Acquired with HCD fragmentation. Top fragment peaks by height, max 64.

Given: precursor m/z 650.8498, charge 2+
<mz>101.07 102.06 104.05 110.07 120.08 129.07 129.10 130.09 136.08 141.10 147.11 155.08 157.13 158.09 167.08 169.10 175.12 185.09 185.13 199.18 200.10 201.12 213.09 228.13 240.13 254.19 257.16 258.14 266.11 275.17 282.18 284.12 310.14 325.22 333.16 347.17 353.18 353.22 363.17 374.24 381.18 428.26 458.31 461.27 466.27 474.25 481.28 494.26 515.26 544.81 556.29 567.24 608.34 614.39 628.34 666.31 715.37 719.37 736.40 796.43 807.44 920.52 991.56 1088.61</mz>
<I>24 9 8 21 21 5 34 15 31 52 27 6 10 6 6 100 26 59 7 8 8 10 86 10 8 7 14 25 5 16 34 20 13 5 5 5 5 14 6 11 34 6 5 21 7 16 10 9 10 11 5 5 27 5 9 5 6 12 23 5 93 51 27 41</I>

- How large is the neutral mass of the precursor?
  1299.685 Da, found by subtracting 1.00728 from the m/z and multiplying the difference by 2.

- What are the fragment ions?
  147.11 [y1 +K], 275.17 [y2 +Q], 374.24 [y3 +V], 461.27 [y4 +S], 608.34 [y5 +F], 736.40 [y6 +Q], 807.44 [y7 +A], 920.52 [y8 +I], 991.56 [y9 +A], 1088.61 [y10 +P], 544.81 [y10^2], 213.09 [b2 +PD], 310.14 [b3 +P], 381.18 [b4 +A], 494.26 [b5 +I], 129.10 [y1-H2O], 130.09 [y1-NH3], 257.16 [y2-H2O], 258.14 [y2-NH3], 719.37 [y6-NH3], 363.17 [b4-H2O], 185.09 [a2], 353.18 [a4], 466.27 [a5], 141.10 [internal-PA-CO], 157.13 [internal-AI-CO], 169.10 [internal-PA], 185.13 [internal-AI], 200.10 [internal-AQ], 228.13 [internal-VQ], 282.18 [internal-PAI], 284.12 [internal-DPA], 347.17 [internal-AQF], 353.22 [internal-PAIA], 481.28 [internal-PAIAQ], 628.34 [internal-PAIAQF], 101.07 [Imm-Q], 120.08 [Imm-F]

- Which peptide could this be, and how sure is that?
  PDPAIAQFSVQK - 99%

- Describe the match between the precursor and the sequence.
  +2.1 ppm, based on a calculated m/z of 650.8484.